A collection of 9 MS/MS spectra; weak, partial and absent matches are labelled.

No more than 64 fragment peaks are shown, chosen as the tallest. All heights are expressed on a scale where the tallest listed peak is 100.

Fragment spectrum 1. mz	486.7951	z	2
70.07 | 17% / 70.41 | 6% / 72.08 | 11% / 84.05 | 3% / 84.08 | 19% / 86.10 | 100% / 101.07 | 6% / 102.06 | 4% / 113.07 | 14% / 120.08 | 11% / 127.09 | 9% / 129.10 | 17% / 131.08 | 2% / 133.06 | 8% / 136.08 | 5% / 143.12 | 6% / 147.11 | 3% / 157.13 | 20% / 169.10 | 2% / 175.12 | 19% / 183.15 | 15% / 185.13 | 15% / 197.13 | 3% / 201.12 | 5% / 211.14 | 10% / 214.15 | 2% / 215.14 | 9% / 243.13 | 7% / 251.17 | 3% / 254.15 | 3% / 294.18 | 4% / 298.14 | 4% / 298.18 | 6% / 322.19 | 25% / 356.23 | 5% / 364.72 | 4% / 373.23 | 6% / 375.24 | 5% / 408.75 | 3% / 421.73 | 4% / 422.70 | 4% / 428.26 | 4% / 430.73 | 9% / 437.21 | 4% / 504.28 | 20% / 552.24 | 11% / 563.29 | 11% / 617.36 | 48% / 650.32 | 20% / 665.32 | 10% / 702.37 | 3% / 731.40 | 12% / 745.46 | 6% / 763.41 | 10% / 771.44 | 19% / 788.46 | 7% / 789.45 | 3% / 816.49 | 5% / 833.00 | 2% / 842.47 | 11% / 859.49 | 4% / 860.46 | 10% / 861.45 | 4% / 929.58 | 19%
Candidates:
  LAK[Carbamyl]LESIR (prob. 0.75)
  [Carbamyl]-LAKLESIR (prob. 0.10)
Precursor neutral mass: 971.576 Da
What each peak is (best match): 175.12: y1 +R | 375.24: y3 +SI | 504.28: y4 +E | 617.36: y5 +L | 788.46: y6 +K[Carbamyl] | 859.49: y7 +A | 185.13: b2 +LA | 356.23: b3 +K[Carbamyl] | 771.44: y6-NH3 | 842.47: y7-NH3 | 157.13: a2 | 201.12: internal-SI | 215.14: internal-LE-CO | 243.13: internal-LE | 84.05: E-H2O immonium | 86.10: L/I immonium | 102.06: E immonium

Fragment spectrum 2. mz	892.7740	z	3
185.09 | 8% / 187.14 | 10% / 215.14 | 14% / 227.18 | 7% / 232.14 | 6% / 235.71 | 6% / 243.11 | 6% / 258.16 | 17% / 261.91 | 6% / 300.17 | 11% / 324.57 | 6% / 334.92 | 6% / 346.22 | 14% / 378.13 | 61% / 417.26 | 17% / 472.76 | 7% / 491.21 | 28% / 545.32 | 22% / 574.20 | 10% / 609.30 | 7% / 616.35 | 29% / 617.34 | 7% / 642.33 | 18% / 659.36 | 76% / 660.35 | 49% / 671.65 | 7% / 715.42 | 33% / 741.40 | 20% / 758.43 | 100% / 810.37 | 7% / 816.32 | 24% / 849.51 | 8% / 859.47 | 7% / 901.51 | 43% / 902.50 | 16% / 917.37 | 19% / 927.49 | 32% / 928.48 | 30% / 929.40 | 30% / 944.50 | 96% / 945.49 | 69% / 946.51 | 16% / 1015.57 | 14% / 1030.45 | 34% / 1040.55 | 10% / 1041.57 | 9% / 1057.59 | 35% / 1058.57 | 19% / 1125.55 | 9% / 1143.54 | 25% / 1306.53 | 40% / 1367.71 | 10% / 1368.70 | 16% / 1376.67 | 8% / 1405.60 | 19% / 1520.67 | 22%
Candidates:
  LTPSNC[Carbamidomethyl]DELLFDDVIWVNQAK[Carbamyl]R (prob. 0.90)
Molecular formula: C117H182N32O38S
Matched intensity: 56%
Precursor neutral mass: 2675.300 Da
What each peak is: 346.22: y2 +K[Carbamyl]R | 417.26: y3 +A | 545.32: y4 +Q | 659.36: y5 +N | 758.43: y6 +V | 944.50: y7 +W | 472.76: y7^2+ | 1057.59: y8 +I | 215.14: b2 +LT | 917.37: b8 | 1030.45: b9 +L | 1143.54: b10 +L | 1520.67: b13 +FDD | 642.33: y5-NH3 | 741.40: y6-NH3 | 927.49: y7-NH3 | 1368.70: y11-H2O | 187.14: a2 | 185.09: internal-PS | 227.18: internal-LL | 243.11: internal-NQ | 300.17: internal-IW | 378.13: internal-FDD | 491.21: internal-LFDD | 574.20: internal-PSNC[Carbamidomethyl]D

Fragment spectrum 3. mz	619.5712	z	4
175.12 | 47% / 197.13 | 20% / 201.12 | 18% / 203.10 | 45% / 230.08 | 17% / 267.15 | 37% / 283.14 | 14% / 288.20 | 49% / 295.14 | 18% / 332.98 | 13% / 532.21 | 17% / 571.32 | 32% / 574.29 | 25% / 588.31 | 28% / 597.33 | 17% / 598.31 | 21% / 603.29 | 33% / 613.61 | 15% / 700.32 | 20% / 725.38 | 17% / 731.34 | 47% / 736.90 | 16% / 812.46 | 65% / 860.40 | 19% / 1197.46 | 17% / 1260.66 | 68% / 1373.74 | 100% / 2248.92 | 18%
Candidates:
  IVASTHHGLAC[Carbamidomethyl]ILVAAEGAGENQR isolated at M+1 (prob. 0.90)
Molecular formula: C104H172N34O34S
Matched intensity: 39%
Precursor neutral mass: 2474.256 Da (M+1 peak)
What each peak is: 175.12: y1 +R | 603.29: y5 | 731.34: y7 +GA | 574.29: b11^2+ | 1260.66: b12 +I | 1373.74: b13 +L | 736.90: b14^2+ +V

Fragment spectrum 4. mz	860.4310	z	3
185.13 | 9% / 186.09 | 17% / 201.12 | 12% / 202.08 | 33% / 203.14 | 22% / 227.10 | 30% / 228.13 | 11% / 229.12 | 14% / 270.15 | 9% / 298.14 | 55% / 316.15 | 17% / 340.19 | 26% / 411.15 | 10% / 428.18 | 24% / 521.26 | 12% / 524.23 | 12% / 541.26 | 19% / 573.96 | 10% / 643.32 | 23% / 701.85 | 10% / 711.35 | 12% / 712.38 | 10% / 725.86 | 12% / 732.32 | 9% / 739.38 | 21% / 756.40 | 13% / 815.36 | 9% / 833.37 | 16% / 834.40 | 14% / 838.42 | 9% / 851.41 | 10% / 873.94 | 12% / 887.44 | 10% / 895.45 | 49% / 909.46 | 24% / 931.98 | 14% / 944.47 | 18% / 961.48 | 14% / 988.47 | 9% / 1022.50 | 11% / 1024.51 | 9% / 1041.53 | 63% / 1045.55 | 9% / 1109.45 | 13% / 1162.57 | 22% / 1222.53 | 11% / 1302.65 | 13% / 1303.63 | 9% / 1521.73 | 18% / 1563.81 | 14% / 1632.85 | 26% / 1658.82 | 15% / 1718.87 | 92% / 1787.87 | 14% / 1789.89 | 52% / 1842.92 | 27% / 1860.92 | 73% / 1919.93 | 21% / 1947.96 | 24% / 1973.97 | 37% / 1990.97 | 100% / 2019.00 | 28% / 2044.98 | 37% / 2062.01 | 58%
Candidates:
  SNPELTSK[Carbamyl]VM[Oxidation]RPSATFNAAIDSLA (prob. 0.40)
Precursor neutral mass: 2578.271 Da
What each peak is: 203.14: y2 +LA | 202.08: b2 +SN | 428.18: b4 +PE | 541.26: b5 +L | 1302.65: b11 | 1658.82: b15 | 1919.93: b17 +FN | 1990.97: b18 +A | 2062.01: b19 +A | 185.13: y2-H2O | 1162.57: y12-H2O | 411.15: b4-NH3 | 524.23: b5-NH3 | 643.32: b11-NH3^2+ | 1787.87: b16-H2O | 2044.98: b19-NH3 | 298.14: internal-IDS-H2O | 316.15: internal-IDS | 340.19: internal-PEL

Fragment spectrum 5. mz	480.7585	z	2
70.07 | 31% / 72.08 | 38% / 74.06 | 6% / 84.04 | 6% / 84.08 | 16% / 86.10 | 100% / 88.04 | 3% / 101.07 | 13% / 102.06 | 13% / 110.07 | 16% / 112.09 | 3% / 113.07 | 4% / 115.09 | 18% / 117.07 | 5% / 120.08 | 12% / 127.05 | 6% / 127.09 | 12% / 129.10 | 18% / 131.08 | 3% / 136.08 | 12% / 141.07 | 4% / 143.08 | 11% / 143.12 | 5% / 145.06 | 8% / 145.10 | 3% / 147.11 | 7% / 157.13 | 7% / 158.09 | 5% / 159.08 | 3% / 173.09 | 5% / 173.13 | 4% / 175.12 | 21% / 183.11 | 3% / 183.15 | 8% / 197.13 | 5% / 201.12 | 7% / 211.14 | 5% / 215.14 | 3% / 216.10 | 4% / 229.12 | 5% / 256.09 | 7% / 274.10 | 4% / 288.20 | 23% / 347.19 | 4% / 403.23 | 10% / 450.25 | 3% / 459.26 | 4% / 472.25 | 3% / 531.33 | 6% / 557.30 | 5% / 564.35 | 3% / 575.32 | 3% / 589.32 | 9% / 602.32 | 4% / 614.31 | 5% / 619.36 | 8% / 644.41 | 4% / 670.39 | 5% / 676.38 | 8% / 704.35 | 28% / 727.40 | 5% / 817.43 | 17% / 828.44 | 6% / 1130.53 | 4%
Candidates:
  GSELK[Carbamyl]DLR (prob. 0.80)
Precursor neutral mass: 959.502 Da
What each peak is: 175.12: y1 +R | 288.20: y2 +L | 403.23: y3 +D | 145.06: b2 +GS | 274.10: b3 +E | 158.09: y1-NH3 | 557.30: y4-NH3 | 670.39: y5-NH3 | 127.05: b2-H2O | 256.09: b3-H2O | 117.07: a2 | 472.25: parent-NH3^2+ | 84.04: E-H2O immonium | 86.10: L/I immonium | 88.04: D immonium | 102.06: E immonium | 112.09: R-NH3 immonium

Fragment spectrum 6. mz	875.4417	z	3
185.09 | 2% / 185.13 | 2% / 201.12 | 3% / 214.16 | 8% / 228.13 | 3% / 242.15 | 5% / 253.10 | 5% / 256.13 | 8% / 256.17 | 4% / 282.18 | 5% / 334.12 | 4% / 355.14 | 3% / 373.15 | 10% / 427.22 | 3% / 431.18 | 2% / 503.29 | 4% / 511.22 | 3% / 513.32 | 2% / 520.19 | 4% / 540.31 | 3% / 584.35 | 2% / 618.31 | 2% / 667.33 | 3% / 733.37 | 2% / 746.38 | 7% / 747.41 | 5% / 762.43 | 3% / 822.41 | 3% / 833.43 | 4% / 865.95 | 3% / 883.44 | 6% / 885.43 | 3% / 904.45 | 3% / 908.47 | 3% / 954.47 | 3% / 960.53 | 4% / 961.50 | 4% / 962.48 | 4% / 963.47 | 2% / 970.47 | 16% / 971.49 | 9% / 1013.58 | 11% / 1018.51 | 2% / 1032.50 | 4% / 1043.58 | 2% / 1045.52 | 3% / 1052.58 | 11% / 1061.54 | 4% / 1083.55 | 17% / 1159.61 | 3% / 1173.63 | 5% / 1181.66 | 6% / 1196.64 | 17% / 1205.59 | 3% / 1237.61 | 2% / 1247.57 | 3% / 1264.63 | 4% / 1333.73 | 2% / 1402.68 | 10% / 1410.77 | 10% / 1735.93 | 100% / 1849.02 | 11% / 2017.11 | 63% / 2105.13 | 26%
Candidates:
  ADWM[Oxidation]SPALPDLTLLISHQDQVTR isolated at M+1 (prob. 0.99)
Molecular formula: C115H183N31O37S
Matched intensity: 65%
Precursor neutral mass: 2623.303 Da (M+1 peak)
What each peak is: 503.29: y4 | 746.38: y6 +QD | 883.44: y7 +H | 970.47: y8 +S | 1083.55: y9 +I | 1196.64: y10 +L | 1410.77: y12 +TL | 762.43: y13^2+ +L | 1735.93: y15 +PD | 1849.02: y16 +L | 960.53: y17^2+ +A | 2017.11: y18 +P | 1052.58: y19^2+ +S | 373.15: b3 +ADW | 520.19: b4 +M[Oxidation] | 1043.58: y19-H2O^2+ | 355.14: b3-H2O | 185.09: internal-SP | 185.13: internal-AL | 201.12: internal-IS | 228.13: internal-QV | 256.13: internal-SPA | 282.18: internal-PAL | 334.12: internal-WM[Oxidation] | 427.22: internal-PDLT

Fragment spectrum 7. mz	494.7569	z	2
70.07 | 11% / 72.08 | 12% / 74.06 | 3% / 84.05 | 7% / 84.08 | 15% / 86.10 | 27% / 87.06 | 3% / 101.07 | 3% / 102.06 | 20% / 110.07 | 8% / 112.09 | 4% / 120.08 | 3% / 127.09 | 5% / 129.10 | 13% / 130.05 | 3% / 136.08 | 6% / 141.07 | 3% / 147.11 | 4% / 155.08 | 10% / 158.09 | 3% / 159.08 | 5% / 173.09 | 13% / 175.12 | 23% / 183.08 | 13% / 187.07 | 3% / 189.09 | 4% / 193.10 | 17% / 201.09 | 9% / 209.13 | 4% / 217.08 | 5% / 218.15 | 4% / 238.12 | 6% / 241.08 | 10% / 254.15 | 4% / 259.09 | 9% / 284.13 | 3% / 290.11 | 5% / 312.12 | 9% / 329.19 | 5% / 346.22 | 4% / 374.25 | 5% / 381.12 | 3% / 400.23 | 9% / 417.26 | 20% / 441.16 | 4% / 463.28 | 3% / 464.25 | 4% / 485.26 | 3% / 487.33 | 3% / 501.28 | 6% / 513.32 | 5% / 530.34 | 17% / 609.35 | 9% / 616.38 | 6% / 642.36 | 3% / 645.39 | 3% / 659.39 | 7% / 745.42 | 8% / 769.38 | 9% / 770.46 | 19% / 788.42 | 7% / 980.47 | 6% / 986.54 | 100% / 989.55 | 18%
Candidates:
  EAEELAK[Carbamyl]R (prob. 0.90)
Molecular formula: C40H69N13O16
Matched intensity: 36%
Precursor neutral mass: 987.499 Da
What each peak is: 175.12: y1 +R | 346.22: y2 +K[Carbamyl] | 417.26: y3 +A | 530.34: y4 +L | 659.39: y5 +E | 788.42: y6 +E | 201.09: b2 +EA | 158.09: y1-NH3 | 329.19: y2-NH3 | 400.23: y3-NH3 | 513.32: y4-NH3 | 642.36: y5-NH3 | 183.08: b2-H2O | 312.12: b3-H2O | 441.16: b4-H2O | 102.06: a1 | 173.09: a2 | 84.05: E-H2O immonium | 86.10: L/I immonium | 112.09: R-NH3 immonium

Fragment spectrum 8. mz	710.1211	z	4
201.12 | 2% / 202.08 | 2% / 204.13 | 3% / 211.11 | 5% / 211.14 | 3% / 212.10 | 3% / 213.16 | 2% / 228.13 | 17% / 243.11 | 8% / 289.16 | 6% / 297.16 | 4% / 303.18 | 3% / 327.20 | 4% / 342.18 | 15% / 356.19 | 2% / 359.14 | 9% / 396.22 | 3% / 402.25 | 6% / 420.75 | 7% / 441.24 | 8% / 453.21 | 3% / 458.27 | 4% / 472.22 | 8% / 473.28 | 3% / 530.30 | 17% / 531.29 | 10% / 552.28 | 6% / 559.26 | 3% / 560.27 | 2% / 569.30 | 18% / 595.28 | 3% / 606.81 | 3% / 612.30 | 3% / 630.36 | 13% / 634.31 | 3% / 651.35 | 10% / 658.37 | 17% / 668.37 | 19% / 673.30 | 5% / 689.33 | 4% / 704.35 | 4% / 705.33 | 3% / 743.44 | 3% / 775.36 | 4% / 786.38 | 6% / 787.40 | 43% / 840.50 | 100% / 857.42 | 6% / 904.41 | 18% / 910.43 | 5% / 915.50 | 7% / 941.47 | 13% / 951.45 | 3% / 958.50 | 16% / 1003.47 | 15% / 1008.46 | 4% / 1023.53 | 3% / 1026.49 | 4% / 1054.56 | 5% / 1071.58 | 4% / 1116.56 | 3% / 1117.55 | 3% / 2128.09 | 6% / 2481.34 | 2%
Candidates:
  VQVNQVPGGM[Oxidation]ISNLANQLK[Carbamyl]EQGALNR (prob. 0.85)
Molecular formula: C118H201N39O40S
Matched intensity: 49%
Precursor neutral mass: 2836.455 Da
What each peak is: 289.16: y2 +NR | 402.25: y3 +L | 473.28: y4 +A | 530.30: y5 +G | 658.37: y6 +Q | 787.40: y7 +E | 958.50: y8 +K[Carbamyl] | 1071.58: y9 +L | 228.13: b2 +VQ | 327.20: b3 +V | 441.24: b4 +N | 569.30: b5 +Q | 668.37: b6 +V | 941.47: y8-NH3 | 1054.56: y9-NH3 | 211.11: b2-NH3 | 552.28: b5-NH3 | 651.35: b6-NH3 | 201.12: internal-IS | 202.08: internal-SN | 212.10: internal-PGG | 243.11: internal-NQ | 342.18: internal-QVN | 356.19: internal-NQL | 359.14: internal-PGGM[Oxidation] | 472.22: internal-PGGM[Oxidation]I | 559.26: internal-PGGM[Oxidation]IS

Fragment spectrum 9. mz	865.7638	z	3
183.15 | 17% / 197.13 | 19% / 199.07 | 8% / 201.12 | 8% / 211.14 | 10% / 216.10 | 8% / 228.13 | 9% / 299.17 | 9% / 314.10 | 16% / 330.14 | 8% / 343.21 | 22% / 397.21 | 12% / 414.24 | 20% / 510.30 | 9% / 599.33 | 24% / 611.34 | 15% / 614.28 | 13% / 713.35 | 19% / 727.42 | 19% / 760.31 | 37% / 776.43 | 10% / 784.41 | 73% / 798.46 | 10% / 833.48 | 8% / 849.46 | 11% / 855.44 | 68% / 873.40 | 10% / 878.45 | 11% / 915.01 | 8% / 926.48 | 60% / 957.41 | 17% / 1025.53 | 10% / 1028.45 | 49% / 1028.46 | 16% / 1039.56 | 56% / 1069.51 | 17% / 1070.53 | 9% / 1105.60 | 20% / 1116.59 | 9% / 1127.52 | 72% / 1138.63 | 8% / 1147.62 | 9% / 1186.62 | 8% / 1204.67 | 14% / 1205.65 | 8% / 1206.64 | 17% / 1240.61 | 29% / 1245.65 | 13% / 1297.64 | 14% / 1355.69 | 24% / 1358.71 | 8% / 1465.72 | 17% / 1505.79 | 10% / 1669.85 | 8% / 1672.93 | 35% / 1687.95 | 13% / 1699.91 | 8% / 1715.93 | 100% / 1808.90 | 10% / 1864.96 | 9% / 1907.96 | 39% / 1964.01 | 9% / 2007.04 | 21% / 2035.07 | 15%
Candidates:
  [Carbamidomethyl]-LQADEVDEAVLGC[Carbamidomethyl]VLAAGQGQAPAR (prob. 0.60)
  LQAD[Carbamidomethyl]EVDEAVLGC[Carbamidomethyl]VLAAGQGQAPAR (prob. 0.05)
  LQADE[Carbamidomethyl]VDEAVLGC[Carbamidomethyl]VLAAGQGQAPAR (prob. 0.05)
Precursor neutral mass: 2594.270 Da
What each peak is (best match): 343.21: y3 +PAR | 414.24: y4 +A | 599.33: y6 +GQ | 784.41: y8 +GQ | 855.44: y9 +A | 926.48: y10 +A | 1039.56: y11 +L | 1138.63: y12 +V | 1355.69: y14 +GC[Carbamidomethyl] | 299.17: b2 +[Carbamidomethyl]-LQ | 614.28: b5 +ADE | 713.35: b6 +V | 957.41: b8 +DE | 1028.45: b9 +A | 1127.52: b10 +V | 1240.61: b11 +L | 1297.64: b12 +G | 1864.96: y19-H2O | 1964.01: y20-H2O

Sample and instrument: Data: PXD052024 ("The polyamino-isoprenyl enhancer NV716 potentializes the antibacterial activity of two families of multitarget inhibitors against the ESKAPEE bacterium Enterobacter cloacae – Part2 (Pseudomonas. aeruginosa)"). The sample analysed here came from Pseudomonas aeruginosa BWHPSA046. The protein sample was treated with trypsin for digestion. Run on Q Exactive Plus. Fragment peaks have been charge-reduced to 1+ wherever their charge could be determined.